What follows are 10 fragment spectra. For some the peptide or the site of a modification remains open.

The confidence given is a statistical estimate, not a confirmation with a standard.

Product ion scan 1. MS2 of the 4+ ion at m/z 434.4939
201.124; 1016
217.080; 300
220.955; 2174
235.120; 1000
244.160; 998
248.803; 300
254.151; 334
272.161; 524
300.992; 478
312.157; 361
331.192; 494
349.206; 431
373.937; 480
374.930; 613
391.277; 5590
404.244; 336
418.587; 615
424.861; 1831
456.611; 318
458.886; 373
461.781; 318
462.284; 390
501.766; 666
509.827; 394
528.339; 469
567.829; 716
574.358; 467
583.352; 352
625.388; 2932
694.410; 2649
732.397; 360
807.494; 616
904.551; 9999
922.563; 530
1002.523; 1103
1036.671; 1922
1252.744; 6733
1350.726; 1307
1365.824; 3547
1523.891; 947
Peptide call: ISAISEK[+4.0251]PLS[+79.9663]PHPIR[+6.0201] (confidence 99%)
Formula: C68[13C]6H122[2H]4N21O24P
Taxon: Homo sapiens
Explained peaks: y3 = 391.28; y4 = 528.34; y5 = 625.39; y8 = 1002.52; y8++ = 501.77; y9++ = 567.83; y11 = 1350.73; y12++ = 732.40; b2 = 201.12; b3 = 272.16; y6-H3PO4 = 694.41; y7-H3PO4 = 807.49; y8-H3PO4 = 904.55; y9-H3PO4 = 1036.67; y10-H3PO4++ = 583.35; y11-H3PO4 = 1252.74; y12-H3PO4 = 1365.82; y14-H3PO4 = 1523.89; b3-H2O = 254.15; internal SE = 217.08; internal PH = 235.12; internal SEK[+4.0251]-H2O = 331.19; internal SEK[+4.0251] = 349.21; internal ISEK[+4.0251] = 462.28

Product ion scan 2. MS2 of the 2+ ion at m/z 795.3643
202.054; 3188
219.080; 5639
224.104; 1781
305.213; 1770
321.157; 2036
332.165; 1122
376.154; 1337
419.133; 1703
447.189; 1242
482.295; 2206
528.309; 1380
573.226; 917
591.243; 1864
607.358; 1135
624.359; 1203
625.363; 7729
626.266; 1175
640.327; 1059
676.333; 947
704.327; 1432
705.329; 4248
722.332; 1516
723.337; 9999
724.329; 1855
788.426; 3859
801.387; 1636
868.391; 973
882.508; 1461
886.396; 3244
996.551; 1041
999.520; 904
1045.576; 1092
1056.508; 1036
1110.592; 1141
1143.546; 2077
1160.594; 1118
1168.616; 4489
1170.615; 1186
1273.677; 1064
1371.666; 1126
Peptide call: AM[+15.9949]LDSGIYPPGS[+79.9663]PGK[+4.0251] (confidence 99%)
Formula: C66H101[2H]4N16O25PS
Taxon: Homo sapiens
Explained peaks: y3 = 305.21; y7 = 723.34; y8 = 886.40; y10 = 1056.51; y11 = 1143.55; y13 = 1371.67; b2 = 219.08; b3 = 332.17; b4 = 447.19; b6 = 591.24; b7 = 704.33; y6-H3PO4 = 528.31; y7-H3PO4 = 625.36; y7-H2O = 705.33; y8-H3PO4 = 788.43; y8-H2O = 868.39; y11-H3PO4 = 1045.58; y12-H3PO4 = 1160.59; y13-H3PO4 = 1273.68; b6-H2O = 573.23; b7-CH4SO = 640.33; a7 = 676.33; internal M[+15.9949]LD = 376.15; internal PPGS[+79.9663] = 419.13

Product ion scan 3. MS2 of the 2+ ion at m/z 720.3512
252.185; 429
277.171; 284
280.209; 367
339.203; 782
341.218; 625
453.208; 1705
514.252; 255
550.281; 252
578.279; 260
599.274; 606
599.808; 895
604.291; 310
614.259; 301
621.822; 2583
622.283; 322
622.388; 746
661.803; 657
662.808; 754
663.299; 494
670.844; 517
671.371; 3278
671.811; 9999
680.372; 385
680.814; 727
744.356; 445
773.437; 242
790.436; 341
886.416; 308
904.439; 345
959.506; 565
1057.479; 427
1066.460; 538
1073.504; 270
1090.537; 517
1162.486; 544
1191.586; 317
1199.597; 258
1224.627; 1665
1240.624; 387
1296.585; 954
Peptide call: R[+6.0201]VSQNS[+79.9663]LGEMTK[+4.0251] (confidence 60%); alternatively R[+6.0201]VS[+79.9663]QNSLGEMTK[+4.0251] (confidence 30%)
The fragments leave the site open.
Taxon: Homo sapiens
Explained peaks (top candidate): y2 = 252.19; b9 = 1057.48; b7-H3PO4 = 773.44; b9-H3PO4 = 959.51; b10-H3PO4 = 1090.54; b11-H3PO4 = 1191.59; precursor-H3PO4++ = 671.37

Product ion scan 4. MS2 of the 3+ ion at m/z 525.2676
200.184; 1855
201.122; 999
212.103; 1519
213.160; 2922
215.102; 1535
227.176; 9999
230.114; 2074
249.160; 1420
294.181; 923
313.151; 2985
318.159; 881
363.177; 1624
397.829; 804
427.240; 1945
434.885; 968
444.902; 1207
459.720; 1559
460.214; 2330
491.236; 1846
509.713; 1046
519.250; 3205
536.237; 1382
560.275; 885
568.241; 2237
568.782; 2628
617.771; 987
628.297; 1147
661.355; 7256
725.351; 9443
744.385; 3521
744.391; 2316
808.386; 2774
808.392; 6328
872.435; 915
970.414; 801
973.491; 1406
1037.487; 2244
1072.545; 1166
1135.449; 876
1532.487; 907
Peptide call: ILIVTQT[+79.9663]PHYM[+15.9949]R[+6.0201] (confidence 95%)
Formula: C61[13C]6H111N18O21PS
Taxon: Homo sapiens
Explained peaks: y3 = 491.24; y4 = 628.30; y5 = 725.35; y5++ = 363.18; y8 = 1135.45; y8++ = 568.24; y9++ = 617.77; b2 = 227.18; y3-CH4SO = 427.24; y5-CH4SO = 661.36; y6-H3PO4 = 808.39; y8-H3PO4 = 1037.49; y8-H3PO4++ = 519.25; y8-CH4SO++ = 536.24; y9-H3PO4++ = 568.78; internal VT = 201.12; internal TQ-H2O = 212.10; internal IV = 213.16; internal TQ = 230.11

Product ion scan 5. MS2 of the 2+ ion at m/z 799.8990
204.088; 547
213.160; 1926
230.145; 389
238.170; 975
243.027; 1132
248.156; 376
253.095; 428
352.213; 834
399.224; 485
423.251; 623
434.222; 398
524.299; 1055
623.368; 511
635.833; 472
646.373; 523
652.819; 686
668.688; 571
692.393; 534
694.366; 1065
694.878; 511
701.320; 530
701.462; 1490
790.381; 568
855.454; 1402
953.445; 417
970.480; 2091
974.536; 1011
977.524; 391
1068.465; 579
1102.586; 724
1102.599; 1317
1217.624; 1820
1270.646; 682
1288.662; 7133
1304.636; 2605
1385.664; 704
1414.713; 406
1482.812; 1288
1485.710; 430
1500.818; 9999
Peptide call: IVADK[+4.0251]DYS[+79.9663]VTANSK[+4.0251] (confidence 99%)
Formula: C65H100[2H]8N17O27P
Taxon: Homo sapiens
Explained peaks: y2 = 238.17; y3 = 352.21; y4 = 423.25; y5 = 524.30; y6 = 623.37; y9 = 1068.47; y13 = 1485.71; b2 = 213.16; b4 = 399.22; b6 = 646.37; y7-H3PO4 = 692.39; y8-H3PO4 = 855.45; y9-H3PO4 = 970.48; y10-H3PO4 = 1102.60; y11-H3PO4 = 1217.62; y12-H3PO4 = 1288.66; y13-H3PO4++ = 694.37; b9-H3PO4 = 977.52; internal DK[+4.0251] = 248.16; internal ADK[+4.0251]D = 434.22

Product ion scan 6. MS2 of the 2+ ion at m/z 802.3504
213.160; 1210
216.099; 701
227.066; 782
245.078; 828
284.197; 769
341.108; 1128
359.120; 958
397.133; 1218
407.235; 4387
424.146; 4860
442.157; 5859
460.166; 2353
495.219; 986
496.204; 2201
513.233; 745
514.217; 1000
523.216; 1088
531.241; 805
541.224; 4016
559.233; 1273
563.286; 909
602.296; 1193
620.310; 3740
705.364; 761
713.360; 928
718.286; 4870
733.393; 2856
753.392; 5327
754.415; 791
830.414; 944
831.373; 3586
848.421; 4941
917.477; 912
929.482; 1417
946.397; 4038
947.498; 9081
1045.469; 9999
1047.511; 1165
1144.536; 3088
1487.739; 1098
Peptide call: EDNTVVDIGSS[+79.9663]PER[+6.0201] (confidence 85%); alternatively EDNTVVDIGS[+79.9663]SPER[+6.0201] (confidence 15%)
The fragments leave the site open.
Formula: C55[13C]6H101N18O30P
Taxon: Homo sapiens
Explained peaks (top candidate): y3 = 407.24; y6 = 718.29; y7 = 831.37; y8 = 946.40; y9 = 1045.47; y10 = 1144.54; b2 = 245.08; b3 = 359.12; b4 = 460.17; b5 = 559.23; y5-H3PO4 = 563.29; y6-H3PO4 = 620.31; y7-H3PO4 = 733.39; y8-H3PO4 = 848.42; y9-H3PO4 = 947.50; b2-H2O = 227.07; b3-H2O = 341.11; b4-H2O = 442.16; b5-H2O = 541.22; a5 = 531.24; internal NT = 216.10

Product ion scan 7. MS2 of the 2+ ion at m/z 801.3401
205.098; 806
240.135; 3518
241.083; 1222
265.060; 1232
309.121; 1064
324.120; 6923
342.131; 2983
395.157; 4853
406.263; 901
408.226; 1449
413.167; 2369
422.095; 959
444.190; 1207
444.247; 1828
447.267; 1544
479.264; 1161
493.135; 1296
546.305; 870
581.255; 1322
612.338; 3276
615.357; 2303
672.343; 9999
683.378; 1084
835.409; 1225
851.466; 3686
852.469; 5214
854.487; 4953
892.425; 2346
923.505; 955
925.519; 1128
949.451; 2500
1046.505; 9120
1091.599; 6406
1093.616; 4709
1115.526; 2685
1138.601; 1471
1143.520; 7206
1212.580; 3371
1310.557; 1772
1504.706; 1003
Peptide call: FGSPS[+79.9663]PGGYPGSYSR[+6.0201] (confidence 98%)
Formula: C62[13C]6H95N18O25P
Taxon: Homo sapiens
Explained peaks: y6 = 672.34; y7 = 835.41; y8 = 892.43; y9 = 949.45; y10 = 1046.51; y12 = 1310.56; b2 = 205.10; y11-H3PO4 = 1115.53; y12-H3PO4 = 1212.58; internal GSYS = 395.16

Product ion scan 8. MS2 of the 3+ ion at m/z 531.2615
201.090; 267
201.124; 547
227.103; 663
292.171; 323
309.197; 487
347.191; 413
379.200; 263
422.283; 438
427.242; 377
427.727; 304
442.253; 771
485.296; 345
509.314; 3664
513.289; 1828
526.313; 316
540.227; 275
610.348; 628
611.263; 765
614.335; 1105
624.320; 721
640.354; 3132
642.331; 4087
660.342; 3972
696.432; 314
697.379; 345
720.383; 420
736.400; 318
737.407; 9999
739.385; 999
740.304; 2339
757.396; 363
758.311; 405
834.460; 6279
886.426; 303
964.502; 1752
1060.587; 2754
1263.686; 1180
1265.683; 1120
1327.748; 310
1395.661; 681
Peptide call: EVS[+79.9663]R[+6.0201]AEPPMSLQR[+6.0201] (confidence 99%)
Formula: C50[13C]12H107N20O24PS
Taxon: Homo sapiens
Explained peaks: y2 = 309.20; y3 = 422.28; y4 = 509.31; y5 = 640.35; y6 = 737.41; y7 = 834.46; b6 = 758.31; y2-NH3 = 292.17; y6-NH3 = 720.38; y11-H3PO4 = 1265.68; b4-H2O = 540.23; b5-H2O = 611.26; b6-H3PO4 = 660.34; b6-H2O = 740.30; b7-H3PO4 = 757.40; b7-H3PO4++ = 379.20; b8-H3PO4++ = 427.73; a2 = 201.12; internal EP = 227.10

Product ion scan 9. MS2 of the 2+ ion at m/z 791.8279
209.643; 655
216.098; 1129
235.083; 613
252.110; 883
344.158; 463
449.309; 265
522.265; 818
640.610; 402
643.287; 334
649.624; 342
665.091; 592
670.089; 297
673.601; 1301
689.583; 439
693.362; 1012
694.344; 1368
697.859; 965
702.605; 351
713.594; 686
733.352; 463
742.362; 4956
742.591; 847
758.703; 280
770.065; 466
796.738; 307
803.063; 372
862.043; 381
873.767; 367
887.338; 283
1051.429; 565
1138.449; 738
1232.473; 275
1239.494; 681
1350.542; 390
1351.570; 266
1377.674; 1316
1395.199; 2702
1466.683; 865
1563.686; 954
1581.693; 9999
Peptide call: SGVSGGSR[+6.0201]S[+79.9663]LNM[+15.9949]S[+79.9663]R[+6.0201] (confidence 10%); alternatively S[+79.9663]GVSGGSR[+6.0201]SLNM[+15.9949]S[+79.9663]R[+6.0201] (confidence 5%); alternatively S[+79.9663]GVS[+79.9663]GGSR[+6.0201]SLNM[+15.9949]SR[+6.0201] (confidence 5%); alternatively S[+79.9663]GVSGGSR[+6.0201]S[+79.9663]LNM[+15.9949]SR[+6.0201] (confidence 5%)
The fragments leave the site open.
Explained peaks (top candidate): y7 = 1051.43; y8 = 1138.45; b8 = 694.34

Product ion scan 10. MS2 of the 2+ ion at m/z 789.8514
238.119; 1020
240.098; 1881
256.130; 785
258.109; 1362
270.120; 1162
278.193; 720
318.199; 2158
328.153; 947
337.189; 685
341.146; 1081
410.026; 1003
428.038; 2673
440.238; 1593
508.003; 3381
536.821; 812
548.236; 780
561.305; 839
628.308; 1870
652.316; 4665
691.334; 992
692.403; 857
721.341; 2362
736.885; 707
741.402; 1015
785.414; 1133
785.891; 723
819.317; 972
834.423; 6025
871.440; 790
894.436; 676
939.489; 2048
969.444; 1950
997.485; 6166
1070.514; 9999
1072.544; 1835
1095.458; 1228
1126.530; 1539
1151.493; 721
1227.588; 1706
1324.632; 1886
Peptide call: VGPTEYLS[+79.9663]PDMQR[+6.0201] (confidence 99%)
Formula: C58[13C]6H102N17O25PS
Taxon: Homo sapiens
Explained peaks: y3 = 440.24; y5 = 652.32; y6 = 819.32; y8 = 1095.46; y8++ = 548.24; y6-H3PO4 = 721.34; y7-H3PO4 = 834.42; y8-H3PO4 = 997.49; y9-H3PO4 = 1126.53; y10-H3PO4 = 1227.59; y11-H3PO4 = 1324.63; y12-H3PO4++ = 691.33; b4-H2O = 337.19; internal GPT-H2O = 238.12; internal GPT = 256.13; internal PTE = 328.15

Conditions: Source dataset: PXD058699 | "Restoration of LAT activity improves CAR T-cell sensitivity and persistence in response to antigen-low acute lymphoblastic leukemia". The biological source of the sample is Homo sapiens. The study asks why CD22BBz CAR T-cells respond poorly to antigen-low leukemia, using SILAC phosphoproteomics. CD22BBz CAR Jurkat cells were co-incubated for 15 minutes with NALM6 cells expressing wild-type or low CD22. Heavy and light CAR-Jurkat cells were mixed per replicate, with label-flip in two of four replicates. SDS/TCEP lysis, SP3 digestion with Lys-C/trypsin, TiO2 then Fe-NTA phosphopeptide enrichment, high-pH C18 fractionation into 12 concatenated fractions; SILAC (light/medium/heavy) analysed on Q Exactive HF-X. Peptides were produced with trypsin as the protease. Spectrometer: Q Exactive HF-X. Processing: isotope clusters collapsed and converted to charge 1; other peaks left as measured.